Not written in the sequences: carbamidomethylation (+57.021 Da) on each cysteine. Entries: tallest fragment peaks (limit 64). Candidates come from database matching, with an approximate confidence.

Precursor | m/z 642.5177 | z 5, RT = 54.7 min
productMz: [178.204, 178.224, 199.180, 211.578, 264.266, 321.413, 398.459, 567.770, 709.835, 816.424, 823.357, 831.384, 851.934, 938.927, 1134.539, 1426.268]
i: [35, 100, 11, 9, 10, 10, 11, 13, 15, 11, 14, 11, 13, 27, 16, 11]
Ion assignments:
938.93 y15++
1134.54 y9
709.84 y11++
567.77 y9++
831.38 y13++
199.18 a2
Best candidate: IILNSHSPAGSAAISQQDFHPK[+114.0429]CSTANSR, possible
Precursor neutral mass: 3207.552 Da

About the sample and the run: The sample is from Homo sapiens. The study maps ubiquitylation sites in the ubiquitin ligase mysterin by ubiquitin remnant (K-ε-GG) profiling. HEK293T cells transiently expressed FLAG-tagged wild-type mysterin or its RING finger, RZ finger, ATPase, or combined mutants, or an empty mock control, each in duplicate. Recorded for this sample: strain: HEK293T; material: cells; genotype: mysterin RING finger and ATPase mutant (H4014N/K2426A/K2775A) overexpression; extract: K-ε-GG ubiquitin remnant peptide enrichment. enzyme=trypsin. MS instrument: Orbitrap Fusion Lumos | fragmentation: HCD.